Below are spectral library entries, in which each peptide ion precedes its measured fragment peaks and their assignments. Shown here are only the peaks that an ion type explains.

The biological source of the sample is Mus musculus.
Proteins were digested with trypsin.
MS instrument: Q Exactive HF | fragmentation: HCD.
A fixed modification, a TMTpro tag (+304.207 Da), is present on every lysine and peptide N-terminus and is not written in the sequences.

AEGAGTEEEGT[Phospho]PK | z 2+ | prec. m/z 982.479
305.214 [21] whole tag
348.257 [14] a1
376.252 [22] b1
451.320 [20] y1
477.299 [5] a2
505.294 [21] b2
548.373 [100] y2
562.316 [11] b3
605.359 [6] a4
631.411 [6] y3-H3PO4
633.354 [14] b4
688.433 [14] y4-H3PO4
690.374 [11] b5
773.412 [3] b6-H2O
791.422 [7] b6
817.475 [2] y5-H3PO4
892.471 [2] a7
902.457 [2] b7-H2O
920.465 [9] b7
933.491 [7] precursor-H3PO4++
946.516 [2] y6-H3PO4
1021.509 [2] a8
1049.508 [12] b8
1150.552 [3] a9
1178.551 [9] b9
1233.630 [2] y9-H3PO4
1235.569 [3] b10
1318.608 [18] b11-H3PO4
1361.682 [3] y11-H3PO4
P(correct): 0.99

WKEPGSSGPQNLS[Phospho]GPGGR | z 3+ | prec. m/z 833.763
155.082 [6] internal PG
158.093 [6] y1-NH3
175.119 [18] y1
226.119 [7] internal PQ
232.141 [6] y2
305.215 [40] whole tag
386.215 [19] y4
426.210 [8] y5-NH3
443.237 [51] y5
462.301 [15] b2++
463.299 [21] a1
491.294 [32] b1
512.258 [23] y6-H3PO4
526.823 [35] b3++
562.354 [7] internal KE
603.860 [6] b5++
625.343 [22] y7-H3PO4
690.893 [7] b7++
719.405 [6] b8++
739.385 [18] y8-H3PO4
801.102 [19] precursor-H3PO4+++
888.981 [7] b11++
923.597 [6] b2
956.005 [8] y17-H3PO4++
964.497 [17] y10-H3PO4
1021.519 [25] y11-H3PO4
1052.640 [7] b3
1108.550 [16] y12-H3PO4
1195.583 [10] y13-H3PO4
1252.607 [9] y14-H3PO4
1349.657 [100] y15-H3PO4
1478.700 [16] y16-H3PO4
P(correct): 0.99

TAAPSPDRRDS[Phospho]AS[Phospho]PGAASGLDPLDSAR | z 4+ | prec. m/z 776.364
155.082 [6] internal PG
158.093 [5] y1-NH3
175.119 [18] y1
183.150 [4] internal PL-CO
211.144 [3] internal PL
226.119 [9] internal PGA
305.215 [9] whole tag
326.171 [6] internal LDP
333.188 [38] y3
406.262 [5] b1
448.216 [6] y4
457.915 [8] b10+++
477.299 [9] b2
548.337 [19] b3
561.299 [3] y5
640.343 [5] y6-H2O
658.353 [100] y6
686.371 [4] b10++
720.879 [4] b11-H3PO4++
732.421 [3] b5
773.381 [7] y7
839.900 [3] b13-H3PO4++
943.485 [6] y9
944.501 [6] b7
1030.517 [7] y10
1101.552 [3] y11
1326.669 [5] y14
P(correct): 0.99